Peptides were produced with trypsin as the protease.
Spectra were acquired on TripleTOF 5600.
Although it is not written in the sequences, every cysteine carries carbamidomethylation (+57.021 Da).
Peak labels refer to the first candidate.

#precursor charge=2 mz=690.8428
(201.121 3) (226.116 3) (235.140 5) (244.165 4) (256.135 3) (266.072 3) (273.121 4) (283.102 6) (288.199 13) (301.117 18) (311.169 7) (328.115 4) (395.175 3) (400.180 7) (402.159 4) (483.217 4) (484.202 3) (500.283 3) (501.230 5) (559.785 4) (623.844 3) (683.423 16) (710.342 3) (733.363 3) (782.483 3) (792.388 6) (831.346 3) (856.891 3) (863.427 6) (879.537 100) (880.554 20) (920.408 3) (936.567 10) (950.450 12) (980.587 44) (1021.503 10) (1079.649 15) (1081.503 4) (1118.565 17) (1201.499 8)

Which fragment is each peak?
ion	m/z
a2	235.14
y2	288.20
y4	500.28
y10 2+	559.79
y6	792.39
y7	863.43
y8	950.45
y9	1021.50
y10	1118.57

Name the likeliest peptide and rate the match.
VYPASAEYPDLR [high, 99%]

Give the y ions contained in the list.
y2, y4, y6, y7, y8, y9 and y10.